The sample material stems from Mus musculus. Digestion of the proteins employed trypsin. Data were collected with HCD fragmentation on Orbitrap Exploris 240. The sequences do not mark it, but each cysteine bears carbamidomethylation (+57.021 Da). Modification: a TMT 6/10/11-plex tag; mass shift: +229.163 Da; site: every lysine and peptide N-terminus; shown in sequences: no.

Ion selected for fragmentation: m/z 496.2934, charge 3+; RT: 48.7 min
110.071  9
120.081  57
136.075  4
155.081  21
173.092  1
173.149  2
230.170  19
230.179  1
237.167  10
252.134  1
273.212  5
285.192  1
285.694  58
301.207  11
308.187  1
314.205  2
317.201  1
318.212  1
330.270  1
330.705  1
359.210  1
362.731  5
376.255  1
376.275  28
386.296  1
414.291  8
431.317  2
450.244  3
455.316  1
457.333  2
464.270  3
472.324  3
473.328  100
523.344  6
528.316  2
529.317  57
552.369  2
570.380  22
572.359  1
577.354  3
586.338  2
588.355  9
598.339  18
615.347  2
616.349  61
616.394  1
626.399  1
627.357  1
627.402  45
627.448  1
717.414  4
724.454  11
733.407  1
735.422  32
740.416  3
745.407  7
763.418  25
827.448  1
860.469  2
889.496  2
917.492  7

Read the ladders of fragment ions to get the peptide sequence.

The precursor ion at m/z 496.2934 carries charge 3+, so its neutral mass is 1485.858 Da.

Stepping through the y ions from the C-terminus, beginning from water plus a proton (19.018):
y1 376.275: +357.257 = K(+229.16)
y2 473.328: +97.053 = P
y3 570.380: +97.052 = P
y4 627.402: +57.022 = G
y5 724.454: +97.052 = P
End of the y ladder to MH+: 762.41 = a stretch that the mass alone does not identify

Reading the b ions from the N-terminus, with a proton (1.007) as the start:
b1 301.207: +300.200 = A with the terminal +229.16
b2 414.291: +113.084 = L/I
b3 529.317: +115.026 = D
b4 616.349: +87.032 = S
b5 763.418: +147.069 = F
b6 860.469: +97.051 = P
b7 917.492: +57.023 = G
From the last b ion to the whole peptide (MH+, less water): 551.36 = a stretch that the mass alone does not identify

Match = ALDSFPGPPK, mass (calc.) = 1485.860 Da. The steps do not tell L from I, so the letters chosen there are not shown by the ladders.

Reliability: 0.99
Peak identities:
y1: 376.275
y2: 473.328
y2++: 237.167
y3: 570.380
y3++: 285.694
y4: 627.402
y4++: 314.205
y5: 724.454
y5++: 362.731
b1: 301.207
b2: 414.291
b3: 529.317
b4: 616.349
b5: 763.418
b6: 860.469
b7: 917.492
y2-H2O: 455.316
y3-H2O: 552.369
b4-H2O: 598.339
b5-H2O: 745.407
a1: 273.212
a2: 386.296
a4: 588.355
a5: 735.422
a7: 889.496
internal PG: 155.081
internal PGP: 252.134
imm(F): 120.081
cleaved tag: 230.170